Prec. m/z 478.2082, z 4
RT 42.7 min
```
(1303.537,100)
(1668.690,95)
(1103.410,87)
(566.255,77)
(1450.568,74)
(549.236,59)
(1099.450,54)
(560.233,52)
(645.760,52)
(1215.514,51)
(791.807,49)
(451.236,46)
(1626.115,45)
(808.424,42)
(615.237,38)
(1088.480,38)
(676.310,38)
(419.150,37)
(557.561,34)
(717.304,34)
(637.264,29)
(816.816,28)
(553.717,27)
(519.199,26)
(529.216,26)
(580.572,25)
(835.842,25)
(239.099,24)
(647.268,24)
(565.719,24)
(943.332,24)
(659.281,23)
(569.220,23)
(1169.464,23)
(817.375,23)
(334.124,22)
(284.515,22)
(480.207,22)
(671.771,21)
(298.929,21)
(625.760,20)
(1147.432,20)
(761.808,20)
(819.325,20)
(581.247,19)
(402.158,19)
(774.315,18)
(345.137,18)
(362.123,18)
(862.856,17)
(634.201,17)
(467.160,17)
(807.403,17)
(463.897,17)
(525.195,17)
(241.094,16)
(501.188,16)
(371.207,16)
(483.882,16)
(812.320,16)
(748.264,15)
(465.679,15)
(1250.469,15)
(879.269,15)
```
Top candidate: AVASMFGESANLQDFER with a calcium ion in place of two protons (+37.947 Da) (unlocalised), probability 40%; else other, probability 60%
Neutral mass: 1908.804 Da
Labelled peaks: 451.236 = y3, 566.255 = y4, 807.403 = y6, 1303.537 = y11, 1450.568 = y12, 1668.690 = y14, 1103.410 = b11, 549.236 = y4-NH3, 676.310 = y5-H2O, 615.237 = y10-NH3(2+)

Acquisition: Sampled organism(s): Flavobacterium johnsoniae. The digesting enzyme was trypsin. These spectra were measured on timsTOF Pro.